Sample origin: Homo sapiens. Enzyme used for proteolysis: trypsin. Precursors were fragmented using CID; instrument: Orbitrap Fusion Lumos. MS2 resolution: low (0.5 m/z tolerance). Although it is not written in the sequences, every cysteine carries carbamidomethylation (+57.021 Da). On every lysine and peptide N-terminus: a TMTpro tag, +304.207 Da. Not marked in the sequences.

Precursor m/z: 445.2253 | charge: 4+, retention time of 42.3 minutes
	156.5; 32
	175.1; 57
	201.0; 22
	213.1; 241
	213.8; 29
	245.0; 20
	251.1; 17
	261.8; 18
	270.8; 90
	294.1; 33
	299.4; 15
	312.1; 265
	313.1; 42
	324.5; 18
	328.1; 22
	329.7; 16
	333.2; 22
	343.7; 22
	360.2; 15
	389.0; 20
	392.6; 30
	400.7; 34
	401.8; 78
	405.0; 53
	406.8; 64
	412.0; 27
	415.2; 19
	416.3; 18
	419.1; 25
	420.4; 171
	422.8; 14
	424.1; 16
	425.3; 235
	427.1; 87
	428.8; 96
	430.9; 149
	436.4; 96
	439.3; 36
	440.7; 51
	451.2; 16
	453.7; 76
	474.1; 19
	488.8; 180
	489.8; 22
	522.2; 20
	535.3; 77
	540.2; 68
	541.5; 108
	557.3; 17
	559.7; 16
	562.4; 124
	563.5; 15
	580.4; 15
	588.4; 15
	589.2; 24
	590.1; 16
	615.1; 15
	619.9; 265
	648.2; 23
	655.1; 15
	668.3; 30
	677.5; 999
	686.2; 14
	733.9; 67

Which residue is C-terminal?
Arginine (R).

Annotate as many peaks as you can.
- y1 +R, 175.1
- y2 +H, 312.1
- y2 2+, 156.5
- y3 +I, 425.3
- y3 2+, 213.1
- y4 +D, 540.2
- y4 2+, 270.8
- y5 2+ +D, 328.1
- y6 2+ +F, 401.8
- b6 2+, 488.8
- b7 2+ +F, 562.4
- b8 2+ +D, 619.9
- b9 2+ +D, 677.5
- b10 2+ +I, 733.9
- y2-H2O, 294.1

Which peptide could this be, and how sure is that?
DGERVDFDDIHR
Estimated confidence: very high
Alternatives: none found

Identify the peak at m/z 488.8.
The peak at m/z 488.8 comes from b6 2+, that is, the first 6 residues (DGERVD), charge 2+.